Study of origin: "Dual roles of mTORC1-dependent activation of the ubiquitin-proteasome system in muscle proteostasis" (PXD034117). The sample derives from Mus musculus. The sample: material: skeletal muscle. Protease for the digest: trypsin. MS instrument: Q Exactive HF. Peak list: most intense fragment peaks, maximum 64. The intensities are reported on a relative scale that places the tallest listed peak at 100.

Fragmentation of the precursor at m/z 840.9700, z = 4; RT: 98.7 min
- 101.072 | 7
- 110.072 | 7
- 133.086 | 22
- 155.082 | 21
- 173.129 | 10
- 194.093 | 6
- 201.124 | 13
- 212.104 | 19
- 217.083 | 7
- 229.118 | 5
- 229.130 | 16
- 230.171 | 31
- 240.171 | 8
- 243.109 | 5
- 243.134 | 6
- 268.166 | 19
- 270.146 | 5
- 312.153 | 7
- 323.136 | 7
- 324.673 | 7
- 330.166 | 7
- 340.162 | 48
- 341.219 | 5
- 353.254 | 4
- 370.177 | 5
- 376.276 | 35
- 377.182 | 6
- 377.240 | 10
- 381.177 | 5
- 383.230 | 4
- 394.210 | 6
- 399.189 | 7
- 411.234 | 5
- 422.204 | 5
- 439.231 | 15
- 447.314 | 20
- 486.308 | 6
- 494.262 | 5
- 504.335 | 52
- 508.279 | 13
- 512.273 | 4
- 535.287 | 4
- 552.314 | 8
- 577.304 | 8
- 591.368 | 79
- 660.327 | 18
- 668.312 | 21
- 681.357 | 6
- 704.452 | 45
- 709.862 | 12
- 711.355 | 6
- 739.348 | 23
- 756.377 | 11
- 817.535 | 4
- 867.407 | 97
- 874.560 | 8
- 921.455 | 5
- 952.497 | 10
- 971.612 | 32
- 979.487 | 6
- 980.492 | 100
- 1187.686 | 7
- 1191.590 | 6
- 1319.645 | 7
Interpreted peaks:
376.276,y1
447.314,y2
504.335,y3
591.368,y4
704.452,y5
817.535,y6
874.560,y7
971.612,y8
486.308,y8++
1187.686,y10
377.240,b1
508.279,b2
668.312,b3
739.348,b4
867.407,b5
980.492,b6
1191.590,b8
1319.645,b9
711.355,a4
952.497,a6
155.082,int PG
173.129,int SI-CO
201.124,int SI
212.104,int PN
217.083,int ES
229.118,int ID
243.109,int NQ
243.134,int LE
268.166,int PGI
312.153,int LES-H2O
330.166,int LES
340.162,int PNQ
341.219,int QVL
439.231,int PNQV
552.314,int PNQVL
681.357,int PNQVLE
101.072,immonium Q
230.171,tag ion
Top candidate: [TMT6plex]-FMC[Carbamidomethyl]AQLPNQVLESISIIDTPGILSGAK[TMT6plex] (high)
Molecular formula: C144[13C]8H252N34[15N]2O44S2 | Calculated monoisotopic mass: 3359.8239 Da | Explained intensity: 80% | Taxon: Mus musculus | Precursor neutral mass: 3359.851 Da | Order not shown by the fragments: P7-N8, V10-I17, D18-T19